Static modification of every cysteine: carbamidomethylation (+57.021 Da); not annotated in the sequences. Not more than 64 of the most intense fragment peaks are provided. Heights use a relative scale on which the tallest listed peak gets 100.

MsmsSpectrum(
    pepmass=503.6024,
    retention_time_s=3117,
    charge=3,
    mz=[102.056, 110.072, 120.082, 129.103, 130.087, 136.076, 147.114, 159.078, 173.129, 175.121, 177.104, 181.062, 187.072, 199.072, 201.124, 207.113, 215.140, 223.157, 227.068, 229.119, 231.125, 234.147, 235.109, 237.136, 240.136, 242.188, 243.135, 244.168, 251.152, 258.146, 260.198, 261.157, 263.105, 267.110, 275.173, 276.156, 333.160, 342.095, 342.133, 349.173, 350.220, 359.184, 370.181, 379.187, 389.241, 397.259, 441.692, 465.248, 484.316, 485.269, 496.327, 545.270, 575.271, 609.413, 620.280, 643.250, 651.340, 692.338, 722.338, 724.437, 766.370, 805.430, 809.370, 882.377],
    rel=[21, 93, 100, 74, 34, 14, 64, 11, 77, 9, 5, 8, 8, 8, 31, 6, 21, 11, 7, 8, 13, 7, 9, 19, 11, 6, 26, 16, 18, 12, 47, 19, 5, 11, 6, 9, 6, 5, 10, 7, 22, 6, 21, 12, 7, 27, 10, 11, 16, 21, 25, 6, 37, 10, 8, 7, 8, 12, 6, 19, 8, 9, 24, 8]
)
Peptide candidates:
1) EKHEGGFDLVHIK: firm, 99%
PTMs: none
Monoisotopic mass: 1507.7783 Da
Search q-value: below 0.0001
Order taken from the database: E1-K2, H3-F7
Labelled peaks:
120.082 imm F
110.072 imm H
129.103 y1-H2O
147.114 y1
260.198 y2
130.087 y1-NH3
201.124 internal-DL-CO
397.259 y3
496.327 y4
350.220 internal-LVH
102.056 a1
724.437 y6
237.136 internal-VH
251.152 internal-HI
258.146 b2
223.157 internal-HI-CO
465.248 internal-DLVH
240.136 b2-H2O
159.078 internal-EG-CO
267.110 internal-HE
441.692 b8-H2O²⁺
609.413 y5
235.109 internal-FD-CO
187.072 internal-EG
229.119 internal-DL
620.280 b6-H2O
882.377 b8-H2O
242.188 y2-H2O
263.105 internal-FD

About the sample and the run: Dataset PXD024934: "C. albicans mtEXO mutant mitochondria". The analysed material came from Candida albicans. Recorded for this sample: material: isolated mitochondria; extract: FASP trypsin digest. The protease here was trypsin. The spectra come from LTQ Orbitrap Elite, and fragmentation was by HCD.